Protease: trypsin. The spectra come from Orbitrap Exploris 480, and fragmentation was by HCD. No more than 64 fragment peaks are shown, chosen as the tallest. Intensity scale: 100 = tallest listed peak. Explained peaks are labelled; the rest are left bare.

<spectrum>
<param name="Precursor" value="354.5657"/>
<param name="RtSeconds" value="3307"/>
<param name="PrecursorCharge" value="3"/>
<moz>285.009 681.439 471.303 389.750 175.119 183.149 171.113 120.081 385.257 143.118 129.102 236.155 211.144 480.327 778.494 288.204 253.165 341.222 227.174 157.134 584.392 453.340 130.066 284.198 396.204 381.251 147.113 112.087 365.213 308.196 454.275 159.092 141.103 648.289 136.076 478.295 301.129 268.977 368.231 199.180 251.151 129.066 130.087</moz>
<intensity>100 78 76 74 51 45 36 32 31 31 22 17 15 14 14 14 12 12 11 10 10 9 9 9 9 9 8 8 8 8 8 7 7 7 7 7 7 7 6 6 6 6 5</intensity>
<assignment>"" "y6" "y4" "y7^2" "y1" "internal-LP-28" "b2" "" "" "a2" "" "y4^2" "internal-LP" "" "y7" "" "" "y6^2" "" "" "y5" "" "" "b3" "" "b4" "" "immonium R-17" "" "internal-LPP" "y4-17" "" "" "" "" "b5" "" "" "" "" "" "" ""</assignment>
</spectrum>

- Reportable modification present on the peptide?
  No reportable modification.

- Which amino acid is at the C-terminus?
  R, arginine.

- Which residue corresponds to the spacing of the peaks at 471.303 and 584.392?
  The two peaks differ by 113.089; this matches leucine or isoleucine (L/I), residue mass 113.084.

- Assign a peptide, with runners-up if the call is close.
  #1 VALPPIPAKR (confidence 99%)

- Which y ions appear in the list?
  y1, y4, y5, y6 and y7.

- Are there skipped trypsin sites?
  Yes, 1; the enzyme did not cut after K9.

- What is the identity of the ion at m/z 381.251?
  That's b4 at m/z 381.251, in other words the first 4 residues (VALP), charge 1+.

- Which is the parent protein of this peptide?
  Transcriptional regulator, MerR family (Rmet_1167, Q1LP73), residues 9 to 18.